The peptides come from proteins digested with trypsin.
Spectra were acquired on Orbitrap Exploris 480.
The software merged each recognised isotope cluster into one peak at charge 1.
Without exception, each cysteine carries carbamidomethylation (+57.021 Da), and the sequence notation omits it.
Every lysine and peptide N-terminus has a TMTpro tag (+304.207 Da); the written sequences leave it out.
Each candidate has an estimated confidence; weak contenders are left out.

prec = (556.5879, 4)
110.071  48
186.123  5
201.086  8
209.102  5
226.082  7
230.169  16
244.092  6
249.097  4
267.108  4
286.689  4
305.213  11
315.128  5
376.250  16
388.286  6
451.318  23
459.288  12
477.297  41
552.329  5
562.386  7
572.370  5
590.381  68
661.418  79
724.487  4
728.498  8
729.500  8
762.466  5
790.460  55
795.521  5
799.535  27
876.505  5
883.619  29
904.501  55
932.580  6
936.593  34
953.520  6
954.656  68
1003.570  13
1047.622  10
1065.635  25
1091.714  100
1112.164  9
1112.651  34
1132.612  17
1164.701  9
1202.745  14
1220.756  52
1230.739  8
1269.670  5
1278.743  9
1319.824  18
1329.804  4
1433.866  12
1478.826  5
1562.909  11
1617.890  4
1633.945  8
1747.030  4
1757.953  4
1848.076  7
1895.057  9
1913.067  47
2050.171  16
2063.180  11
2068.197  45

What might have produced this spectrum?
ATLAENVEHAKK 99%

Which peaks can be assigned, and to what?
y_4 = 1091.71 | b_4 = 661.42 | b_3 = 590.38 | y_3 = 954.66 | b_6 = 904.50 | b_5 = 790.46 | y_5 = 1220.76 | immonium H = 110.07 | b_2 = 477.30 | y_2 = 883.62 | y_1 = 451.32 | y_6 = 1319.82 | b_8 = 1132.61 | b_1 = 376.25 | y_5-H2O = 1202.75 | b_7 = 1003.57 | b_2-H2O = 459.29 | y_7 = 1433.87 | intact tag = 305.21 | y_8 = 1562.91 | p^2 = 1112.16 | y_9 = 1633.95 | int(AE) = 201.09 | int(EN-H2O) = 226.08 | y_11 = 1848.08 | a_3 = 562.39 | int(EN) = 244.09 | b_9 = 1269.67 | b_3-H2O = 572.37 | a_5 = 762.47 | p-NH3^4 = 552.33 | int(HA) = 209.10 | a_6 = 876.51 | int(AEN) = 315.13 | int(EH) = 267.11 | int(EH-H2O) = 249.10 | y_10 = 1747.03

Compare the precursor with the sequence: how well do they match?
The computed m/z is 556.5874; the error is therefore +0.9 ppm.